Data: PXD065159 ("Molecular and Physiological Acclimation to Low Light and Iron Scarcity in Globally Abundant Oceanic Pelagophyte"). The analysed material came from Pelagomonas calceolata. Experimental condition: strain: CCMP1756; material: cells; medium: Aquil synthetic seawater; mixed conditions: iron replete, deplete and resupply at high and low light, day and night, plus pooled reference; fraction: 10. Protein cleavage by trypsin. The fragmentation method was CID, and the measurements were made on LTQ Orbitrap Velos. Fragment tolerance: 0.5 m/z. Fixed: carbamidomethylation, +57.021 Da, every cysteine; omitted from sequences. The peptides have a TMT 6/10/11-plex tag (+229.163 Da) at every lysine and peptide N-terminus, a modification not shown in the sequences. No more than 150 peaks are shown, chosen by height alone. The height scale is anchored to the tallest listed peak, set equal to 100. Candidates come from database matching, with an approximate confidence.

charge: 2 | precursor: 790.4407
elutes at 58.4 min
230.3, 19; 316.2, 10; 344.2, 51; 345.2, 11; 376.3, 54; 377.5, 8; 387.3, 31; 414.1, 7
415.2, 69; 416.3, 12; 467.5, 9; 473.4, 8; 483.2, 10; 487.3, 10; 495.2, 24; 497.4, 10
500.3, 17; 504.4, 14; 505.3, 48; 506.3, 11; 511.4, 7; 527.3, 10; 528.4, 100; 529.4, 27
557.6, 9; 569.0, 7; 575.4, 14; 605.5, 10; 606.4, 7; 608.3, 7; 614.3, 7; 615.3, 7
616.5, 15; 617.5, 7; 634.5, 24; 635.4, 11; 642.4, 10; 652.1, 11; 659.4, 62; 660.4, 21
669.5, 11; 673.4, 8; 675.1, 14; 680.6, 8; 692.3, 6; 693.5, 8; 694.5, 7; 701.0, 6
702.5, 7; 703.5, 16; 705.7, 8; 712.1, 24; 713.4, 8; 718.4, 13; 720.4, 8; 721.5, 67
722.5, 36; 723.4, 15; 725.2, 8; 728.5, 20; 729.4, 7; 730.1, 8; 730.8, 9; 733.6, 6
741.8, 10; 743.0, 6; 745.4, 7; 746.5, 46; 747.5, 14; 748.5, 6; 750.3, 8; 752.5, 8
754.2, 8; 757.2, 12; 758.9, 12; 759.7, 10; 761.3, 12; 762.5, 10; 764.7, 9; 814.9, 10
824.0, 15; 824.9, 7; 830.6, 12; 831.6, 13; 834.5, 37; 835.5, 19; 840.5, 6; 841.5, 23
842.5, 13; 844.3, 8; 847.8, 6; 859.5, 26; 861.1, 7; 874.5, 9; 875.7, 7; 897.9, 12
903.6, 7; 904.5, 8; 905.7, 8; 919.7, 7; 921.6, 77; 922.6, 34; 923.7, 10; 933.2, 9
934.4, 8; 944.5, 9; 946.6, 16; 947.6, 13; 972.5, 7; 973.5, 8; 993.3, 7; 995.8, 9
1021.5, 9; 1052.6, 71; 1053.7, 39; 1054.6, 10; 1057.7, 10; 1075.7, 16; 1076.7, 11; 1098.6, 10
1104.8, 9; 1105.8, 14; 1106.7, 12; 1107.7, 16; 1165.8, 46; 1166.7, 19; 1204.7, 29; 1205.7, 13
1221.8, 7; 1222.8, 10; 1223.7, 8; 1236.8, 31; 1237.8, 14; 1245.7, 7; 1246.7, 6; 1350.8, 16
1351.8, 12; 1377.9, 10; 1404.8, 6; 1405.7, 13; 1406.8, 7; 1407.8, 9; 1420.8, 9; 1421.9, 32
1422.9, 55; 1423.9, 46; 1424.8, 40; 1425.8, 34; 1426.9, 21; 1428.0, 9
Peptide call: NALMSLSEEK
Reliability: 99%
Competing matches: -
PTMs: only the fixed ones; Monoisotopic mass: 1578.8693 Da; Matched intensity: 52%; Bonds covered: 9 of 9; Observed mass: 1578.867 Da
Matched peaks:
376.3: y1+
505.3: y2+
634.5: y3+
721.5: y4+
834.5: y5+
921.6: y6+
1052.6: y7+
1165.8: y8+
1236.8: y9+
344.2: b1+
415.2: b2+
528.4: b3+
659.4: b4+
746.5: b5+
859.5: b6+
946.6: b7+
1075.7: b8+
1204.7: b9+
487.3: y2-H2O+
703.5: y4-H2O+
903.6: y6-H2O+
904.5: y6-NH3+
511.4: b3-NH3+
642.4: b4-NH3+
728.5: b5-H2O+
841.5: b6-H2O+
1057.7: b8-H2O+
387.3: a2+
500.3: a3+
377.5: y1+ isotope
416.3: b2+ isotope
506.3: y2+ isotope
529.4: b3+ isotope
635.4: y3+ isotope
660.4: b4+ isotope
722.5: y4+ isotope
747.5: b5+ isotope
835.5: y5+ isotope
922.6: y6+ isotope
1053.7: y7+ isotope
1076.7: b8+ isotope
1166.7: y8+ isotope
1205.7: b9+ isotope
1237.8: y9+ isotope